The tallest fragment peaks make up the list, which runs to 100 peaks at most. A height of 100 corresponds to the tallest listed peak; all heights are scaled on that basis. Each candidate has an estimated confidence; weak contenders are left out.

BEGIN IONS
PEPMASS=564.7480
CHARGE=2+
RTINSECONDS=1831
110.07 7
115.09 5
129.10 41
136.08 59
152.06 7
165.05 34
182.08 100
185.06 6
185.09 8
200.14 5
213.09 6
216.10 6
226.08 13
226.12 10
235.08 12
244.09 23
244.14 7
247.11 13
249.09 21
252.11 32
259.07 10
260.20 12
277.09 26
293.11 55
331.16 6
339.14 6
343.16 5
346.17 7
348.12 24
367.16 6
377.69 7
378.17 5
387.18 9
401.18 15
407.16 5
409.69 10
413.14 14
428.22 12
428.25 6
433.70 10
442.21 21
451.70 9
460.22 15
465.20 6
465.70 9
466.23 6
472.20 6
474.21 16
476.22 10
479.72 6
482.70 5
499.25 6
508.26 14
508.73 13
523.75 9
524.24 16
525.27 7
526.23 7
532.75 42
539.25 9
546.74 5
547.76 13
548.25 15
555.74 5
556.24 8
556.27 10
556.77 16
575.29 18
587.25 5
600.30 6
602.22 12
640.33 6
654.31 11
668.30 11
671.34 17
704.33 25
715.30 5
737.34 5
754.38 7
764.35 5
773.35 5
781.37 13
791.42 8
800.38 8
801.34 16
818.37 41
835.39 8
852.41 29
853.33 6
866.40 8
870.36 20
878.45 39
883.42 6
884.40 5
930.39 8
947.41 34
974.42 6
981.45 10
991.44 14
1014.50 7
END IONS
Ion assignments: y1 +Y (182.08), y6 (781.37), y7 +A (852.41), y8 +E (981.45), b2 +M(+15.99)E (277.09), b3 +A (348.12), b4 +K (476.22), b5 +V (575.29), b6 +E (704.33), b7 +N (818.37), b7++ (409.69), b8 +E (947.41), b8++ (474.21), y2-H2O (293.11), y3-H2O (407.16), y6-NH3 (764.35), y7-NH3 (835.39), b2-CH4SO (213.09), b2-H2O (259.07), b6-CH4SO (640.33), b7-CH4SO (754.38), b7-NH3 (801.34), b7-NH3++ (401.18), b8-CH4SO (883.42), b8-NH3 (930.39), b8-H2O++ (465.20), b8-NH3++ (465.70), a2 (249.09), precursor-CH4SO++ (532.75), precursor-H2O++ (555.74), precursor-NH3++ (556.24), internal-AK (200.14), internal-EN-CO (216.10), internal-EN-H2O (226.08), internal-EN (244.09), internal-VEN (343.16), internal-EAKV (428.25), internal-VENE (472.20), Imm-Y (136.08)
Top hit: M(+15.99)EAKVENEY
Match probability: 0.99
PTMs: oxidation on M1
Molecular formula: C47H73N11O19S
Explained intensity: 51%
Bonds covered: 8 of 8
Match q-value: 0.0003
Protein's organism: Homo sapiens
Observed mass: 1127.481 Da
Stretches of unproven order: none
Probably mixed in: NHSSIESDKI, charge 2, m/z 565.28; its peaks: b2 (252.11), y2 (260.20), b3 (339.14), b6 (668.30), y7 (791.42), b8 (870.36), y8 (878.45)

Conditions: In terms of species, the sample is from Homo sapiens. Conditions of this sample: extract: HLA-I bound peptides (immunoprecipitation). Measurement was carried out with no protease digestion. Tandem mass spectra were obtained on Orbitrap Fusion Lumos by means of HCD fragmentation.